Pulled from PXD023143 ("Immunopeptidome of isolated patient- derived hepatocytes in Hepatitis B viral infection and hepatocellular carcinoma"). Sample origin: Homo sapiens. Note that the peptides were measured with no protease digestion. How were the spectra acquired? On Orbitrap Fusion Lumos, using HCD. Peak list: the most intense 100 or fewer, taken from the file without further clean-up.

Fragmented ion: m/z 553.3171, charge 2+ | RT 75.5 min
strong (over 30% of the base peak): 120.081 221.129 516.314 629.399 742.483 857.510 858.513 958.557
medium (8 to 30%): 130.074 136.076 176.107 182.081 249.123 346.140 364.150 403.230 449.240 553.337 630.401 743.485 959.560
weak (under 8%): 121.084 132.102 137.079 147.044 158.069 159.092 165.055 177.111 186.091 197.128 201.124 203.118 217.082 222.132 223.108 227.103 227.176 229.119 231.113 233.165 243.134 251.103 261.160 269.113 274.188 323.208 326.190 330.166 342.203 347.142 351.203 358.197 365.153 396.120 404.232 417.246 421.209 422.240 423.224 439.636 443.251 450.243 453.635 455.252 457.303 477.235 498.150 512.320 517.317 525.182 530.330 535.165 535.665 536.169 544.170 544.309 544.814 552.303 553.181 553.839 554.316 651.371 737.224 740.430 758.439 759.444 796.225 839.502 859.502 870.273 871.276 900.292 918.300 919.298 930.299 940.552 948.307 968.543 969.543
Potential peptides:
#1 FTDILLERV (0.99)
PTMs: none | Calculated mass: 1104.6179 Da | Bonds covered: 7 of 8 | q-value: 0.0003 | Source protein: Glutamate receptor 3 (GRIA3, P42263) | Residues: 252-260 | Taxon: Homo sapiens | Residues the ladder does not order: R8-V9
Fragment assignments:
274.188	y_2
403.230	y_3
516.314	y_4
629.399	y_5
742.483	y_6
857.510	y_7
958.557	y_8
249.123	b_2
364.150	b_3
477.235	b_4
839.502	y_7-H2O
940.552	y_8-H2O
231.113	b_2-H2O
346.140	b_3-H2O
221.129	a_2
449.240	a_4
544.309	parent-H2O 2+
201.124	internal-DI-CO
217.082	internal-TD
227.176	internal-IL
229.119	internal-DI
243.134	internal-LE
330.166	internal-TDI
342.203	internal-DIL
443.251	internal-TDIL
512.320	internal-LLER
120.081	Imm-F
121.084	Imm-F iso1
222.132	a_2 iso1
347.142	b_3-H2O iso1
365.153	b_3 iso1
404.232	y_3 iso1
450.243	a_4 iso1
517.317	y_4 iso1
544.814	parent-H2O 2+ iso1
630.401	y_5 iso1
743.485	y_6 iso1
858.513	y_7 iso1
959.560	y_8 iso1